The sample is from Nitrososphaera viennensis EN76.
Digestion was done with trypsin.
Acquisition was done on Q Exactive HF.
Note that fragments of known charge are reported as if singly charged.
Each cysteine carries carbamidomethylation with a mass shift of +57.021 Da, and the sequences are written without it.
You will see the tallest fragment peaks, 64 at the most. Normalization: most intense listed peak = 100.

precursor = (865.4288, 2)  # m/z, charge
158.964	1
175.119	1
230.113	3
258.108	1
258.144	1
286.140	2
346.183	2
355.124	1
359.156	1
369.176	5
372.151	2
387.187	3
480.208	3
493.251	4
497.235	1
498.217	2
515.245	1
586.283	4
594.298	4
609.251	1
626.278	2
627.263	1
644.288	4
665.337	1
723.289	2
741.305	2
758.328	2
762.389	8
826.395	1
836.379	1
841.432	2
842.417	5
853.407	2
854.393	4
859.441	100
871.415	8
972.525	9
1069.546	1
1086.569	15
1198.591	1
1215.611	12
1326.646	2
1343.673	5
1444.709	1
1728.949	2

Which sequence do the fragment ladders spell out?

Given a precursor m/z of 865.4288 and a charge of 2+, the neutral mass equals 1728.843 Da.

y ladder, read from the C-terminal end, beginning with water plus a proton (19.018):
y1 175.119: +156.101 = R
y3 346.183: +171.064 = a mass that would fit G + N
y4 493.251: +147.068 = F
y5 594.298: +101.047 = T
y6 665.337: +71.039 = A
y7 762.389: +97.052 = P
y8 859.441: +97.052 = P
y9 972.525: +113.084 = L/I
y10 1086.569: +114.044 = N
y11 1215.611: +129.042 = E
y12 1343.673: +128.062 = Q
y13 1444.709: +101.036 = T
The gap from the last y ion to the whole peptide (MH+) is 285.14, which corresponds to a mass that would fit E + R, or V + W

b series, N-terminal end first, starting from the mass of a proton (1.007):
b? 286.140: +285.133 = a mass that would fit E + R, or V + W
b? 387.187: +101.047 = T
b? 515.245: +128.058 = Q
b? 644.288: +129.043 = E
b? 758.328: +114.040 = N
b? 871.415: +113.087 = L/I

Together the steps give (285.133 Da)TQENLPPATF(171.064 Da)R, with each open stretch written as its mass. Mass does not tell L from I, so L stands for either.

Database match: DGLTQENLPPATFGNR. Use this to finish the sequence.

285.133 Da is DGL, whose residues add up to 285.132.
171.064 Da is GN, whose residues add up to 171.064.
Calculated mass 1728.843 Da; observed 1728.843 Da.

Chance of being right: 0.99
Explained peaks:
  859.44 y(8)
  1086.57 y(10)
  1215.61 y(11)
  972.53 y(9)
  762.39 y(7)
  871.42 b(8)
  842.42 y(8)-17
  1343.67 y(12)
  369.18 b(4)-18
  644.29 b(6)
  594.30 y(5)
  493.25 y(4)
  854.39 b(8)-17
  230.11 TQ internal
  387.19 b(4)
  841.43 y(8)-18
  346.18 y(3)
  741.31 b(7)-17
  286.14 b(3)
  498.22 b(5)-17
  758.33 b(7)
  626.28 b(6)-18
  853.41 b(8)-18
  1326.65 y(12)-17
  372.15 QEN internal
  359.16 TQE internal
  497.24 b(5)-18
  627.26 b(6)-17
  515.25 b(5)
  1069.55 y(10)-17
  258.14 a(3)
  665.34 y(6)
  175.12 y(1)
  1198.59 y(11)-17
  1444.71 y(13)
  258.11 QE internal